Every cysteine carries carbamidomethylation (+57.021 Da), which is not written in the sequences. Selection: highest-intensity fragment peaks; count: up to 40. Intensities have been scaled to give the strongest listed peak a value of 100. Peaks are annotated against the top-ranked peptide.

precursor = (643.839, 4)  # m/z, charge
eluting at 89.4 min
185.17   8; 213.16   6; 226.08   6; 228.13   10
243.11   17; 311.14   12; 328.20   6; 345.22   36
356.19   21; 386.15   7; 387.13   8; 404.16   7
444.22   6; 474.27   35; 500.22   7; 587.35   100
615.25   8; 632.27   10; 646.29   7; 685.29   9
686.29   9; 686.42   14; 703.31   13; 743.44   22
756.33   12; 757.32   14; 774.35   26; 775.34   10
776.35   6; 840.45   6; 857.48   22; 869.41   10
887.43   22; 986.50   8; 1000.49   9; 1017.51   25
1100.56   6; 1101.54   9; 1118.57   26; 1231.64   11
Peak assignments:
  185.17 int(LV-28)
  213.16 int(LV)
  228.13 int(LN)
  243.11 int(NQ)
  328.20 y_3-17
  345.22 y_3
  356.19 int(LNQ)
  386.15 b_4-18
  387.13 b_4-17
  404.16 b_4
  474.27 y_4
  500.22 b_5-17
  587.35 y_5
  615.25 b_6-17
  632.27 b_6
  685.29 b_7-18
  686.29 b_7-17
  686.42 y_6
  703.31 b_7
  743.44 y_7
  756.33 b_8-18
  757.32 b_8-17
  774.35 b_8
  840.45 y_8-17
  857.48 y_8
  869.41 b_9-18
  887.43 b_9
  986.50 b_10
  1000.49 y_9-17
  1017.51 y_9
  1100.56 y_10-18
  1101.54 y_10-17
  1118.57 y_10
  1231.64 y_11
What it could be:
1) QSGMIDAALVLNQLTCNGVLEGIR, probability 0.99
Mods: only the fixed ones
Chemical formula: C108H186N32O36S2
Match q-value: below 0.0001
Order not fixed by the main ion series: Q1-M4, I5-D6, L11-Q13, G22-R24

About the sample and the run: The digesting enzyme was trypsin. Method used for fragmentation: HCD.